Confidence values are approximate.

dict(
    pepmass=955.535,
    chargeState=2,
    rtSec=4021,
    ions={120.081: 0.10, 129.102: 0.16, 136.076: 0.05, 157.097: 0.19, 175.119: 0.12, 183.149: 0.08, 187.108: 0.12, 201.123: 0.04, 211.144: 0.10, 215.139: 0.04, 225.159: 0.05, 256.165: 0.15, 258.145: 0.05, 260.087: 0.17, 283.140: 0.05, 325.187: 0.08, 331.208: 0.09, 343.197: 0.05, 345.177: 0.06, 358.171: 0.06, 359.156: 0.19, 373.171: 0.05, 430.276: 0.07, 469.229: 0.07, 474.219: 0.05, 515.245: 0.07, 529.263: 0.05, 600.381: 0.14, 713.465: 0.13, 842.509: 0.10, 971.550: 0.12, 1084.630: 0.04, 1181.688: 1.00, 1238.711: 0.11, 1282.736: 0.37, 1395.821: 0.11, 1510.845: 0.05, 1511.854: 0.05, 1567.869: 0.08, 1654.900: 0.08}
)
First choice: GVVSGDITPIEEIGIVGVR [99%]
Calculated mass: 1909.0520 Da | Bond coverage: 15 of 18 | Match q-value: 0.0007 | Protein match: Allophycocyanin alpha chain (apcA, P06112) | Taxon: Synechococcus sp. | Specificity: one end was not made by the enzyme | Order not fixed by the main ion series: G1-V2, G14-I15, G17-V18
Peak annotations:
129.102,a2
157.097,b2
175.119,y1
183.149,internal PI-CO
187.108,internal VS
211.144,internal PI
215.139,internal IT
256.165,b3
260.087,internal SGD
325.187,b4-H2O
331.208,y3
343.197,b4
359.156,internal VSGD
373.171,internal SGDI
430.276,y4
469.229,internal PIEE
515.245,b6
600.381,y6
713.465,y7
842.509,y8
971.550,y9
1084.630,y10
1181.688,y11
1282.736,y12
1395.821,y13
1510.845,y14
1511.854,y14 13C
1567.869,y15
1654.900,y16

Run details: Origin (species): Synechococcus elongatus PCC 7942 = FACHB-805. The proteins were cleaved with trypsin. Spectra were acquired on Q Exactive.